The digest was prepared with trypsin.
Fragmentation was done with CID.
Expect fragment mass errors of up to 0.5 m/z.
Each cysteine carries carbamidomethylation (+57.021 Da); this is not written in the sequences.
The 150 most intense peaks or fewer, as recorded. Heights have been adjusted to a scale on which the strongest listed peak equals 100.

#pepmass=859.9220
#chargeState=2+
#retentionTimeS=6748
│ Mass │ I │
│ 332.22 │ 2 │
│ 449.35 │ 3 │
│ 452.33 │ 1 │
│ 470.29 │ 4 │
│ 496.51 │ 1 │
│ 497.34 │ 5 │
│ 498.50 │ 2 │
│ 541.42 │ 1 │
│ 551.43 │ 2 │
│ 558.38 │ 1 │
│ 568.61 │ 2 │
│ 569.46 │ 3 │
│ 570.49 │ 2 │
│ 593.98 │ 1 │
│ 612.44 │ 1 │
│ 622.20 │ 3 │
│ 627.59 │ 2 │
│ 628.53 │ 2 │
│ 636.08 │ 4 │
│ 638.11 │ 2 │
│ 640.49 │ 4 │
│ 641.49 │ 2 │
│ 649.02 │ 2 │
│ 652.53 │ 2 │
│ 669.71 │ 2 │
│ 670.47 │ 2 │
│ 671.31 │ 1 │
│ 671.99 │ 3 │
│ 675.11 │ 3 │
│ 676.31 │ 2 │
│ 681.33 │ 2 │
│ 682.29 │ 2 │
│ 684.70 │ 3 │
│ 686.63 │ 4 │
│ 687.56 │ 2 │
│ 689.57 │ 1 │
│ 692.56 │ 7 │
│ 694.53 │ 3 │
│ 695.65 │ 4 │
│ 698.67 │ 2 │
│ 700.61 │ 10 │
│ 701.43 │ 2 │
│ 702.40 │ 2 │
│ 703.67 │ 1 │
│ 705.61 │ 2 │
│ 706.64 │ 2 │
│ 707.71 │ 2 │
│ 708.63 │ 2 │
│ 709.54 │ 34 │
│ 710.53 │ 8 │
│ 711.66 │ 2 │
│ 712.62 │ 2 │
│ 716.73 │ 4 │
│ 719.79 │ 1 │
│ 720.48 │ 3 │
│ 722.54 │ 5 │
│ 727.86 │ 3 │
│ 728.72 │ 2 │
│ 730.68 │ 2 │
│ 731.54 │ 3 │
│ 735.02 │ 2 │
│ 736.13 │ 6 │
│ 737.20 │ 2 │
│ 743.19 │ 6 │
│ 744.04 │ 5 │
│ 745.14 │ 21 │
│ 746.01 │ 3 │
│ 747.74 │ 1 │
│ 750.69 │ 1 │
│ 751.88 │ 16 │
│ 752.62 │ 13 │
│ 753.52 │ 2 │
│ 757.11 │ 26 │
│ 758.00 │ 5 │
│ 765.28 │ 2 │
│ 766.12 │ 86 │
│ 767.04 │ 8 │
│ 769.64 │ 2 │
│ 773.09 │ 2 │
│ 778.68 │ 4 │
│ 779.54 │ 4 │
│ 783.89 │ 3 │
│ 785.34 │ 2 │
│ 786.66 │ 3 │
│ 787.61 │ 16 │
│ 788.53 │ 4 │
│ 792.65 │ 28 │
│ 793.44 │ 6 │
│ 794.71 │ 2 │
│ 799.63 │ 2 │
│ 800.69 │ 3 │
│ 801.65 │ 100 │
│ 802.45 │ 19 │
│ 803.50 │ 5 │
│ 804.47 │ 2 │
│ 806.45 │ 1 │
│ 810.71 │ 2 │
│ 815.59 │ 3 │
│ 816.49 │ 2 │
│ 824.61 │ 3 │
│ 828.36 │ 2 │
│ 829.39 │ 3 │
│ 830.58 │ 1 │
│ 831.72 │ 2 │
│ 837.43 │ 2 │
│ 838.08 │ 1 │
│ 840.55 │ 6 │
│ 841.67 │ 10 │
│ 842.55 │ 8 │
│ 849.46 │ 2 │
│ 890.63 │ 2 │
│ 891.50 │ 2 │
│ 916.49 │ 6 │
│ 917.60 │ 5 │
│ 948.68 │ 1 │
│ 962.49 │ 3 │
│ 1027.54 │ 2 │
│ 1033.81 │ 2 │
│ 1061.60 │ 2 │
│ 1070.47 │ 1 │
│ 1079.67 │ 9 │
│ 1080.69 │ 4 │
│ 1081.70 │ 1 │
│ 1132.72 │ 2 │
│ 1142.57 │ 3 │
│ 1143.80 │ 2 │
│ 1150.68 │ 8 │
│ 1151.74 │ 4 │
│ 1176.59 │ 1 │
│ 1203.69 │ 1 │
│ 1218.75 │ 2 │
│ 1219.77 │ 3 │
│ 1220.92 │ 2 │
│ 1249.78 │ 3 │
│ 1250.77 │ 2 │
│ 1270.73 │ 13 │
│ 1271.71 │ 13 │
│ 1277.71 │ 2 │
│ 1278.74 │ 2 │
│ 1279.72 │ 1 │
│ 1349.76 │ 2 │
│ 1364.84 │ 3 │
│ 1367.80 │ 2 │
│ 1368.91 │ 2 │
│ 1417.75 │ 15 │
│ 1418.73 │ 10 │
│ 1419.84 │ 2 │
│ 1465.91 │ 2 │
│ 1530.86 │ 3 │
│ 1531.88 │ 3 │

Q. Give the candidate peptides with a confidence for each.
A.
1. GPVTDVAYSHDGAFLAV (0.99)

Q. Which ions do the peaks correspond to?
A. [(449.35, "y4"), (692.56, "y7"), (916.49, "y9"), (1079.67, "y10"), (1150.68, "y11"), (1249.78, "y12"), (1364.84, "y13"), (470.29, "b5"), (569.46, "b6"), (640.49, "b7"), (1027.54, "b10"), (1142.57, "b11"), (1270.73, "b13"), (1417.75, "b14"), (709.54, "b14^2+"), (1530.86, "b15"), (766.12, "b15^2+"), (801.65, "b16^2+"), (1132.72, "y11-H2O"), (551.43, "b6-H2O"), (700.61, "b14-H2O^2+"), (757.11, "b15-H2O^2+"), (792.65, "b16-H2O^2+"), (641.49, "b7 iso1"), (917.60, "y9 iso1"), (1080.69, "y10 iso1"), (1151.74, "y11 iso1"), (1250.77, "y12 iso1"), (1271.71, "b13 iso1"), (1418.73, "b14 iso1"), (1531.88, "b15 iso1")]

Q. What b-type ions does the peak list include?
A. b5, b6, b7, b10, b11, b13, b14, b15 and b16.

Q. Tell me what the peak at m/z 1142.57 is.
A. Assignment for m/z 1142.57: b11, i.e. the first 11 residues (GPVTDVAYSHD), charge 1+.

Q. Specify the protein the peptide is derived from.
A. WD repeat-containing protein 1 (WDR1, O75083), residues 490 to 506.

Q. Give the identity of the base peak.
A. That's b16^2+ at m/z 801.65, in other words the first 16 residues (GPVTDVAYSHDGAFLA), charge 2+.